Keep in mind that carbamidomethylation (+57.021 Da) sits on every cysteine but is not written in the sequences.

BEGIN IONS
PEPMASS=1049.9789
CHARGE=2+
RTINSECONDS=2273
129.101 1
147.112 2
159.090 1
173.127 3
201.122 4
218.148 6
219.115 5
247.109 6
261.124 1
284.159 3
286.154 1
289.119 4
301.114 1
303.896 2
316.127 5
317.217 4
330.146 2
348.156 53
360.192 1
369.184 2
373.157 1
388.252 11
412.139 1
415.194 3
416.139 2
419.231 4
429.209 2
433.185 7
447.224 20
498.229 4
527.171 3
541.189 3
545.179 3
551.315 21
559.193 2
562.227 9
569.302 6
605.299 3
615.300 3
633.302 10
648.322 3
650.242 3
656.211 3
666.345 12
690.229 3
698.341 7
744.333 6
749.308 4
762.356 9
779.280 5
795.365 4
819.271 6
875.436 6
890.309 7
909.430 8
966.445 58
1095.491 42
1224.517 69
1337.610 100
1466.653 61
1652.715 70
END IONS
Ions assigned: 129.101 y1-H2O+; 147.112 y1+; 159.090 imm(W); 173.127 a2+; 201.122 b2+; 218.148 y2+; 219.115 int(M[Oxidation]V-CO); 247.109 int(M[Oxidation]V); 261.124 int(IM[Oxidation]); 284.159 b3-CH4SO+; 286.154 int(VW); 301.114 int(EGN); 316.127 int(WE); 317.217 y3+; 330.146 b3-H2O+; 348.156 b3+; 360.192 int(IM[Oxidation]V); 388.252 y4+; 415.194 int(VWE); 416.139 int(GNED); 419.231 a4+; 429.209 b4-H2O+; 433.185 int(M[Oxidation]VW); 447.224 b4+; 551.315 y5+; 562.227 int(M[Oxidation]VWE); 569.302 b5-CH4SO+; 633.302 b5+; 666.345 y6+; 698.341 b6-CH4SO+; 744.333 b6-H2O+; 875.436 b7+; 909.430 y8+; 966.445 y9+; 1095.491 y10+; 1337.610 y12+; 1466.653 y13+
Candidate peptides: {"SIM[Oxidation]VWEIEEGNEDYAVAK": "confident, 99%"}
Chemical formula: C92H139N21O33S | Precursor error: -6.3 ppm | Explained intensity: 70% | Bond coverage: 15 of 17 | Protein: Guanine nucleotide-binding protein subunit beta-like protein (PPAR00522_LOCUS1000, A0A7S0UK89) | Residues: 40-57

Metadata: The sample was prepared from Polytomella sp. SAG 198.80. Experimental condition: strain: SAG 198.80; material: cells; medium: HAP medium with acetate (1 gC/L); time: exponential growth phase. Enzymatic digestion was performed using trypsin. Analysis was carried out on Q Exactive HF.